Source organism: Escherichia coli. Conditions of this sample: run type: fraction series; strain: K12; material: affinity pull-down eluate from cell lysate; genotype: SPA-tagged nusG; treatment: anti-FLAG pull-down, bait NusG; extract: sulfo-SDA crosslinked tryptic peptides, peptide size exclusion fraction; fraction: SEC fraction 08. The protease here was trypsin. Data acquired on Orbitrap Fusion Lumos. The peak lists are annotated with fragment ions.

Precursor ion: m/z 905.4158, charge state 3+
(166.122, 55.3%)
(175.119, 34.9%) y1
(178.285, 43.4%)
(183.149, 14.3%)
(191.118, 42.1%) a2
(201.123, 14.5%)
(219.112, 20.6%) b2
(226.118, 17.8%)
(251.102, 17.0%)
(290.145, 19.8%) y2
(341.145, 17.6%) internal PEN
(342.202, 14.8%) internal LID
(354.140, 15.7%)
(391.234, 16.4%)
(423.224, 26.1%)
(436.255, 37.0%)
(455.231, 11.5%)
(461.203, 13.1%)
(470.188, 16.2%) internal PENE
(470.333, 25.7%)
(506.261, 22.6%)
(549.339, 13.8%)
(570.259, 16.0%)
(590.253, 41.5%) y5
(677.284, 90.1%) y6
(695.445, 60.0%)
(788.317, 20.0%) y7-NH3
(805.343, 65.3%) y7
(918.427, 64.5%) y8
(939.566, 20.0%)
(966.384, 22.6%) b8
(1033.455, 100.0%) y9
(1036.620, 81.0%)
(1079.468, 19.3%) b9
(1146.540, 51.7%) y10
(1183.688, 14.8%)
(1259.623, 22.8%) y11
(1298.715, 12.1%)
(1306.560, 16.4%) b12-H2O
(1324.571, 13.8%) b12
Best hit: AFYDPENELTGSMLIDLQSGNEDR (confidence 99%)
Modified residues: none; Monoisotopic mass: 2713.2177 Da; Protein's organism: Escherichia coli